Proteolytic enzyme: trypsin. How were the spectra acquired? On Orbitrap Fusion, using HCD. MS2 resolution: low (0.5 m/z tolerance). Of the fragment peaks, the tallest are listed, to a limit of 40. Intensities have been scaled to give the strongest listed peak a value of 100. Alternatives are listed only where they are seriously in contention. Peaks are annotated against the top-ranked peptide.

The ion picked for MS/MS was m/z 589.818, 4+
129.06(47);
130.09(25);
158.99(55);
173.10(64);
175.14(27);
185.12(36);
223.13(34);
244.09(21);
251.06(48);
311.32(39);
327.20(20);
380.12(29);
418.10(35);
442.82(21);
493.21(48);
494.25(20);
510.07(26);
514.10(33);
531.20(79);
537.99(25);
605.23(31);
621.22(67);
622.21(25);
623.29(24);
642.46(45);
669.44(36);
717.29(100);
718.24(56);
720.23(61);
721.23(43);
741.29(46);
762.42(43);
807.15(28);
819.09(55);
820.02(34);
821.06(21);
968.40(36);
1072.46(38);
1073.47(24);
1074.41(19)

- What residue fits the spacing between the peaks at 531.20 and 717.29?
  The separation is 186.09, consistent with tryptophan (W) at residue mass 186.08.

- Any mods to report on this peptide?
  No, there is none to report.

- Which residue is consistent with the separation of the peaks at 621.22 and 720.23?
  The spacing comes out at 99.01. That corresponds to valine (V), residue mass 99.07.

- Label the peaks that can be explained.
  {"y1": 175.14, "y3": 418.10, "y4": 531.20, "y5": 717.29, "y9": 1072.46, "y10 2+": 605.23, "y11 2+": 669.44, "y13 2+": 762.42, "y14 2+": 819.09, "b2": 251.06, "b3": 380.12, "b4": 493.21, "b5": 621.22, "b5 2+": 311.32, "b6": 720.23, "a2": 223.13, "b9 2+ or b14 3+": 510.07, "W immonium": 158.99, "b4 M+1": 494.25, "b5 M+1": 622.21, "y5 M+1": 718.24, "y9 M+1": 1073.47}

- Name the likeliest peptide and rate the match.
  HIEIQVLADKHGNALWLNER
How sure: secure, 99%
Could also be: none found

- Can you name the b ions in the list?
  b2, b3, b4, b5 and b6.

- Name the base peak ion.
  Ion: y5. m/z: 717.29. Corresponds to the last 5 residues (WLNER), charge 1+.